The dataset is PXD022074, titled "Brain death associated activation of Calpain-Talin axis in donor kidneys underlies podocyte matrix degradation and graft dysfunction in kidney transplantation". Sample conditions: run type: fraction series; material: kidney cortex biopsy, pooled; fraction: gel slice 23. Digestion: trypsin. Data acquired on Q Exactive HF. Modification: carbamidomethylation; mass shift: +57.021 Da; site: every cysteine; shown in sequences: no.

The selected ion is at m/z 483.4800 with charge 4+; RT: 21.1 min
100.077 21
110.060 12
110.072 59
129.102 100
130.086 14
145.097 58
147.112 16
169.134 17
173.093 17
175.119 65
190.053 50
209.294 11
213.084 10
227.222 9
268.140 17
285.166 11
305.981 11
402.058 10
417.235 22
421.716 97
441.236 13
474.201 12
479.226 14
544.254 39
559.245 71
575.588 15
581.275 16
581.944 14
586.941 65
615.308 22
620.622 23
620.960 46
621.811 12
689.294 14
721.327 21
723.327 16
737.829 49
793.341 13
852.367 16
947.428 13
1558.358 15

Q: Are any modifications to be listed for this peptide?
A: Modifications to report: none.

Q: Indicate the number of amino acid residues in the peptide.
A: The peptide has 16 residues.

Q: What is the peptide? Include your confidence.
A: ATQRPPYCDGTHRSER [very high]

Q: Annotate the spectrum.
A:
110.072: Imm-H
145.097: a2+
173.093: b2+
175.119: y1+
285.166: QR internal
421.716: y7++
479.226: y8++
544.254: y13+++
559.245: y9++
586.941: y14+++
620.622: y15+++
620.960: y15+++ 13C
689.294: y11++
737.829: y12++

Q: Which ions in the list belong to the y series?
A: y1, y7, y8, y9, y11, y12, y13, y14 and y15.